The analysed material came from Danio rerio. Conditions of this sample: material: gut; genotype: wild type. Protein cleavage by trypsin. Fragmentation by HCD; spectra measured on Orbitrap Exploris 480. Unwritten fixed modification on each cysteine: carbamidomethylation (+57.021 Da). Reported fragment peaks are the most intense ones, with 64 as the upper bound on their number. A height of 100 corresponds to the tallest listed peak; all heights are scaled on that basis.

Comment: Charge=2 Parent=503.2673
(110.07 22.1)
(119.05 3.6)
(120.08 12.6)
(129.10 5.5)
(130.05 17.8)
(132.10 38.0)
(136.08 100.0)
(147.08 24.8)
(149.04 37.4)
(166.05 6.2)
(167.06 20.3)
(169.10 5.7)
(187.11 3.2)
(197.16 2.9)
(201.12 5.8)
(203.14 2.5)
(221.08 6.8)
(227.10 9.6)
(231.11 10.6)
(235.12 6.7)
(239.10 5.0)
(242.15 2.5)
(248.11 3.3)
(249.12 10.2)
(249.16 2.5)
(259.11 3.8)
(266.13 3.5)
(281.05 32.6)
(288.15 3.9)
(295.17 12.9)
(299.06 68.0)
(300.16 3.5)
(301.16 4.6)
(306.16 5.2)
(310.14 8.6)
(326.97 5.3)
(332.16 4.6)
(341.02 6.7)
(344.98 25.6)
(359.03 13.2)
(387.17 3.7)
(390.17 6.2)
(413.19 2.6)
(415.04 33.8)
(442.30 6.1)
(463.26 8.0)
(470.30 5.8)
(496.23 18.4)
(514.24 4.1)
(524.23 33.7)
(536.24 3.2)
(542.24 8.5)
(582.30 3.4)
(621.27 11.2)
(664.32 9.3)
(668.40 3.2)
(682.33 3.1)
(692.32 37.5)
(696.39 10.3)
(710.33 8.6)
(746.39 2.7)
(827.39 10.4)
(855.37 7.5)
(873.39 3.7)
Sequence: no confident match
Precursor neutral mass: 1004.520 Da